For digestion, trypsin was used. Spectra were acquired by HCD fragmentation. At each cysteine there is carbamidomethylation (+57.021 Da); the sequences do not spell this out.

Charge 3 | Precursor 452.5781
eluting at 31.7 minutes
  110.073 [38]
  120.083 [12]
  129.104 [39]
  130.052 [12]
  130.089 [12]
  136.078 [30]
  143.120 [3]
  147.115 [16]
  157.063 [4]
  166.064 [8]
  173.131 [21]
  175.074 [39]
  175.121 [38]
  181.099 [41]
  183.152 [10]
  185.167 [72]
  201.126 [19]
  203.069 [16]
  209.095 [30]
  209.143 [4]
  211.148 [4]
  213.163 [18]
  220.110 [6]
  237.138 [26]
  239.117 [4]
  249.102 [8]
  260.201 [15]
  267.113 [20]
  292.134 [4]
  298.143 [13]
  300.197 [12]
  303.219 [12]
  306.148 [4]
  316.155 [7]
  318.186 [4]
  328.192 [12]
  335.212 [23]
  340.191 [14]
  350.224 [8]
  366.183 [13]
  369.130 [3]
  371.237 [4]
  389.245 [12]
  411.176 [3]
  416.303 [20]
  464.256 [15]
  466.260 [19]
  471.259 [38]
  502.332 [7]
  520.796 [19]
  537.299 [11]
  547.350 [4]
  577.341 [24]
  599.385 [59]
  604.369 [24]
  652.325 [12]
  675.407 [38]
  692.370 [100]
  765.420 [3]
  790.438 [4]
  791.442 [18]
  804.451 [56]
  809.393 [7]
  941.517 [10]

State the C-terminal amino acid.
R, arginine.

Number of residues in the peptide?
It contains 12 residues.

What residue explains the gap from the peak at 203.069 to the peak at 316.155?
A gap of 113.086 fits leucine or isoleucine (L/I), residue mass 113.084.

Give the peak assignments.
175.121 [y1 +R], 303.219 [y2 +K], 416.303 [y3 +L], 547.350 [y4 +M], 604.369 [y5 +G], 675.407 [y6 +A], 804.451 [y7 +Q[Deamidated]], 941.517 [y8 +H], 471.259 [y8 2+], 520.796 [y9 2+ +V], 577.341 [y10 2+ +I], 203.069 [b2 +DS], 316.155 [b3 +I], 809.393 [b8], 298.143 [b3-H2O], 175.074 [a2], 300.197 [internal-SIV], 350.224 [internal-IVH], 366.183 [internal-VHQ[Deamidated]], 110.073 [immonium H]

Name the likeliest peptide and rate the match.
DSIVHQ[Deamidated]AGMLKR
ID confidence: near certain, 99%

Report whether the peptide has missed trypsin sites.
1 skipped, after K11.

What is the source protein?
Actin-related protein 2/3 complex subunit 2 (ARPC2, O15144), residues 107 to 118.